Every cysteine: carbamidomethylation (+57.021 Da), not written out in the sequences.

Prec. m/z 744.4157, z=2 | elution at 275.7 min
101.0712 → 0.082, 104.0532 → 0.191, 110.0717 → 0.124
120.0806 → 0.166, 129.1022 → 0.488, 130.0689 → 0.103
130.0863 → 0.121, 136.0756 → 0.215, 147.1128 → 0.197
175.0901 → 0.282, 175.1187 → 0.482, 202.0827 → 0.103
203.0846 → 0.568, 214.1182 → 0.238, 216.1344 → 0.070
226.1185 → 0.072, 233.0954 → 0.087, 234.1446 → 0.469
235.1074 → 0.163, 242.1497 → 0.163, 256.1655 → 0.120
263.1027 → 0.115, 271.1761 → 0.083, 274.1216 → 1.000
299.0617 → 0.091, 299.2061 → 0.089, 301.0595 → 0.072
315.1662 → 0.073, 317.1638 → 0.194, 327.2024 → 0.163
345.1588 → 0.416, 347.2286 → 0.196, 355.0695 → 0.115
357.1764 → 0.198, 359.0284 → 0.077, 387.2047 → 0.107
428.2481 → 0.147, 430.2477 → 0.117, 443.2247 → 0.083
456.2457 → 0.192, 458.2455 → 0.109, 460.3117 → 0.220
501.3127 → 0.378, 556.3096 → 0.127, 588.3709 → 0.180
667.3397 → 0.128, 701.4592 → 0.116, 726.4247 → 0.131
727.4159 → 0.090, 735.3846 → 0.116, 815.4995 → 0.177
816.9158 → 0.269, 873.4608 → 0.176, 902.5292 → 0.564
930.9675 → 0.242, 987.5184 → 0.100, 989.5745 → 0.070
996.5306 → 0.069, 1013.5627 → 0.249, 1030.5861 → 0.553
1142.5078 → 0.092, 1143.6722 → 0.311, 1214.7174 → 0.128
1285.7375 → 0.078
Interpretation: MAAALQSNIQLISK
Conf.: 0.99
Modifications: none; Chemical formula: C64H114N18O20S; Explained intensity: 63%; Cleavages seen: 12 of 13; Species: Homo sapiens; Observed mass: 1486.817 Da
Peak labels: 274.1216 [b3], 203.0846 [b2], 902.5292 [y8], 1030.5861 [y9], 129.1022 [y1-H2O], 234.1446 [y2], 345.1588 [b4], 1143.6722 [y10], 175.0901 [a2], 1013.5627 [y9-NH3], 214.1182 [int(AAA)], 460.3117 [y4], 147.1128 [y1], 347.2286 [y3], 317.1638 [a4], 104.0532 [M immonium], 588.3709 [y5], 815.4995 [y7], 242.1497 [int(LQ)], 327.2024 [int(AAAL)], 1214.7174 [y11], 130.0863 [y1-NH3], 256.1655 [int(AAL)], 430.2477 [a5], 701.4592 [y6], 458.2455 [b5], 202.0827 [int(SN)], 443.2247 [int(LQSN)], 101.0712 [Q immonium], 1285.7375 [y12], 315.1662 [int(SNI)], 216.1344 [y2-H2O]

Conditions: The sample was sourced from Homo sapiens. Proteins were proteolysed with trypsin. Fragmentation mode: HCD.